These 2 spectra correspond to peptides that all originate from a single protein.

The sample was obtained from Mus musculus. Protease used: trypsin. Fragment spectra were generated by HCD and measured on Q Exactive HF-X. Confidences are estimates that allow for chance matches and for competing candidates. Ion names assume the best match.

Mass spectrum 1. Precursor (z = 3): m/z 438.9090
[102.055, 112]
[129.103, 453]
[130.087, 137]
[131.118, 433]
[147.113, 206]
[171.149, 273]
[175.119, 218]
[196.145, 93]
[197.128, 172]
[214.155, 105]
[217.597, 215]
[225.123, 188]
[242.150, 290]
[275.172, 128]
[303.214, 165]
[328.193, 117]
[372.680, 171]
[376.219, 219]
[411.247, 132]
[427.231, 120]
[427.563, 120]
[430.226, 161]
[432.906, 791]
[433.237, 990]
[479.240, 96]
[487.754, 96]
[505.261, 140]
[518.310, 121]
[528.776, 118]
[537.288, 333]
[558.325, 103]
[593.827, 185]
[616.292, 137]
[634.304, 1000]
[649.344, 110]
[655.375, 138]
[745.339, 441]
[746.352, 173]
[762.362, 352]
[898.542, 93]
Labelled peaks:
- y1+, 175.119
- y2+, 303.214
- y7++, 487.754
- y8++, 537.288
- y9++, 593.827
- b2+, 242.150
- y7-NH3++, 479.240
- y8-NH3++, 528.776
- b2-NH3+, 225.123
- a2+, 214.155
- parent-H2O+++, 432.906
- parent-NH3+++, 433.237
- imm E, 102.055
Likeliest peptide: QLVREEQEKR, probability 99%

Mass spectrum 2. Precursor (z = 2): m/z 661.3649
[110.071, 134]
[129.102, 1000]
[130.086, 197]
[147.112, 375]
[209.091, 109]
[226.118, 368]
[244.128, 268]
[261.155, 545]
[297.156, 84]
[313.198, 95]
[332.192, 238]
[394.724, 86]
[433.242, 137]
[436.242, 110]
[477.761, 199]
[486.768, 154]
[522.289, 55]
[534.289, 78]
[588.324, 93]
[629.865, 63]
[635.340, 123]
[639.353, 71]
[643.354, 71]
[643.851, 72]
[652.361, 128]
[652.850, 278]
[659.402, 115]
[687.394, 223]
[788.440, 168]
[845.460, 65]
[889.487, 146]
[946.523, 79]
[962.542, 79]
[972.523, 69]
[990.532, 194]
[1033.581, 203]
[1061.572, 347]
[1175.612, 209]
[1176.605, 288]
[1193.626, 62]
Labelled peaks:
- y1+, 147.112
- y2+, 261.155
- y3+, 332.192
- y4+, 433.242
- y5+, 534.289
- y6+, 635.340
- b3+, 313.198
- b5+, 588.324
- b6+, 687.394
- b7+, 788.440
- b7++, 394.724
- b8+, 889.487
- b9+, 990.532
- b10+, 1061.572
- b11+, 1175.612
- y1-NH3+, 130.086
- y2-NH3+, 244.128
- b8-H2O++, 436.242
- b9-H2O+, 972.523
- b9-H2O++, 486.768
- b10-H2O++, 522.289
- a2+, 129.102
- a6+, 659.402
- a9+, 962.542
- a10+, 1033.581
- parent-H2O++, 652.361
- parent-NH3++, 652.850
- b11+ M+1, 1176.605
Likeliest peptide: VGRFQVTTTANK, probability 99%

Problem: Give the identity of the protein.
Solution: Serine/threonine-protein kinase WNK1 (Wnk1, P83741).